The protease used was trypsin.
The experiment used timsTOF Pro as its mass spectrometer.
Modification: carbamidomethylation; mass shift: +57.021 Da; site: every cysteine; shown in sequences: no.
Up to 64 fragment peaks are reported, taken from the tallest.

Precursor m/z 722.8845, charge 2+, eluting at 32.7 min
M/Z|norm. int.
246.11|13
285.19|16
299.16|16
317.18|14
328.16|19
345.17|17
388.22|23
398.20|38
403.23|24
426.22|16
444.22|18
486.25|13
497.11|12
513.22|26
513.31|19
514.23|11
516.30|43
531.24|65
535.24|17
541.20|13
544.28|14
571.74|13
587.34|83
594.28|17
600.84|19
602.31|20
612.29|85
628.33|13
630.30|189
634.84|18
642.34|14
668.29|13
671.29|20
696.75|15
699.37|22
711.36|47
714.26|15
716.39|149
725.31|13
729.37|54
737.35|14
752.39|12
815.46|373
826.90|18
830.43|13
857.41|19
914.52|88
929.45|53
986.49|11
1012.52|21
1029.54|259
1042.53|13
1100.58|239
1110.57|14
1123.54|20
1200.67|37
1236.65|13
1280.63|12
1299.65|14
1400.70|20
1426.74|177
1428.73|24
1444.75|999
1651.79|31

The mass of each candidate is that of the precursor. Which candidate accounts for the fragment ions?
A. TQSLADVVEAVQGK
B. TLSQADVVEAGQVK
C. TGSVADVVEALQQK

Pick C, TGSVADVVEALQQK. A count of matched b and y ions gives 0 for A, 0 for B and 15 for C.

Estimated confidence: secure, 99%
Interpreted peaks: b3 246.11 | a4 317.18 | b4 345.17 | b5-H2O 398.20 | y3 403.23 | b6-H2O 513.22 | y4 516.30 | b6 531.24 | y5 587.34 | a7 602.31 | b7-H2O 612.29 | b7 630.30 | y12-H2O^2 634.84 | b8-H2O 711.36 | y6 716.39 | b8 729.37 | y7 815.46 | y8 914.52 | b10 929.45 | y9-NH3 1012.52 | y9 1029.54 | b11 1042.53 | y10 1100.58 | b13-H2O 1280.63 | precursor 1444.75